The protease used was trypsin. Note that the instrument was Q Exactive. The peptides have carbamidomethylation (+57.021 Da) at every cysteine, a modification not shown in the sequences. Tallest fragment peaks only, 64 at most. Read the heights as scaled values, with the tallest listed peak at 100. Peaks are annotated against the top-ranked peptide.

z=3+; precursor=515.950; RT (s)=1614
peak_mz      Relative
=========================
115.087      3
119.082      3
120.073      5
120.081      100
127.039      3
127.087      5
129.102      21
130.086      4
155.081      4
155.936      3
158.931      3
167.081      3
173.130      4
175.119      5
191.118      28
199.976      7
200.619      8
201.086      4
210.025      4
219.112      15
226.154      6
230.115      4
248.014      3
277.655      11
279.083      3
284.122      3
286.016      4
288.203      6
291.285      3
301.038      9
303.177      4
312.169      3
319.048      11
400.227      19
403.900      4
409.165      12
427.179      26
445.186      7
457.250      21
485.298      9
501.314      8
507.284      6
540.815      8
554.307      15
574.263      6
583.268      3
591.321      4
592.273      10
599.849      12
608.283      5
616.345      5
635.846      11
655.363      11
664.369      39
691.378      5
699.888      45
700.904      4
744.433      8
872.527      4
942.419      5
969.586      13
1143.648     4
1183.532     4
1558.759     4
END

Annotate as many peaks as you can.
501.314  y4
616.345  y5 +D
744.433  y6 +K
872.527  y7 +K
969.586  y8 +P
485.298  y8^2
599.849  y10^2 +TQ
664.369  y11^2 +E
699.888  y12^2 +A
219.112  b2 +FA
129.102  y1-H2O
130.086  y1-NH3
540.815  y9-NH3^2
655.363  y11-H2O^2
457.250  b8-NH3^2
191.118  a2
201.086  internal-AE
226.154  internal-PK
230.115  internal-TQ
120.081  immonium F

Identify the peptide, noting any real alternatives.
FAETQPKKDTPRK
ID confidence: 0.99
Runners-up: none found